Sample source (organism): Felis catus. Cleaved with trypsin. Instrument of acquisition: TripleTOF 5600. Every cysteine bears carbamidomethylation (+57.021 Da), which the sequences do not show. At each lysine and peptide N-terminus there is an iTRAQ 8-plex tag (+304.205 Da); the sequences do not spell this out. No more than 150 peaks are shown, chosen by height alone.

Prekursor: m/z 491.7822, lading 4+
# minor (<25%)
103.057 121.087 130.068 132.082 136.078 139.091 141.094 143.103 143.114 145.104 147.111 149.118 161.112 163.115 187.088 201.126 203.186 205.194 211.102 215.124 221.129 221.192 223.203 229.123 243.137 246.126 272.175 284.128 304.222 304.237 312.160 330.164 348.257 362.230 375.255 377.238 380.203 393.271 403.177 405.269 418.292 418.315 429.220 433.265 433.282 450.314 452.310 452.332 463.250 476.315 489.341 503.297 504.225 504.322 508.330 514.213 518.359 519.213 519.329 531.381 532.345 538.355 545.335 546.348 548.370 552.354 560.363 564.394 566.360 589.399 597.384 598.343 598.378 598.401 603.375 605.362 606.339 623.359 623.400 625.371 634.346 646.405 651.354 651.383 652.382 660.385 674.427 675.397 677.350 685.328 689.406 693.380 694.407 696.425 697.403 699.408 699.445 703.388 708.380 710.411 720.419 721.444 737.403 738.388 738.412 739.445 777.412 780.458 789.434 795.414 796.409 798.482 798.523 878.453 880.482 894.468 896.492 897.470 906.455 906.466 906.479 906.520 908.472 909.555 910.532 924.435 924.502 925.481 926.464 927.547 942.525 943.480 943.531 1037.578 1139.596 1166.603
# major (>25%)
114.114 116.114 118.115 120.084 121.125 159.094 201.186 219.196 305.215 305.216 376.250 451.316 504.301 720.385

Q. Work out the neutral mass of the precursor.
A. 1963.100 Da, found by subtracting 1.00728 from the m/z and multiplying the difference by 4.

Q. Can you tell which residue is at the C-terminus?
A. Residue: lysine (K).

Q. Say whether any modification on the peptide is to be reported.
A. None.

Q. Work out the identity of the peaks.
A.
- 451.316: y1
- 598.378: y2
- 699.445: y3
- 927.547: y5
- 376.250: b1
- 504.301: b2
- 651.383: b3
- 738.412: b4
- 924.502: b5
- 1037.578: b6
- 1166.603: b7
- 910.532: y5-NH3
- 634.346: b3-NH3
- 720.385: b4-H2O
- 906.479: b5-H2O
- 348.257: a1
- 476.315: a2
- 710.411: a4
- 896.492: a5
- 330.164: internal-EVT
- 159.094: Imm-W
- 305.215: tag ion
- 114.114: reporter
- 116.114: reporter
- 118.115: reporter
- 652.382: b3 iso1

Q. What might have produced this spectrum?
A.
  AQFSWIEVTFK, probability 0.99

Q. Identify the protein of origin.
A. Inter-alpha-trypsin inhibitor heavy chain 4 (ITIH4, A0ABI7XZM6), residues 836 to 846.

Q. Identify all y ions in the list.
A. y1, y2, y3 and y5.

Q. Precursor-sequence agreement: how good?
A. Error -1.6 ppm vs. calculated m/z 491.7830.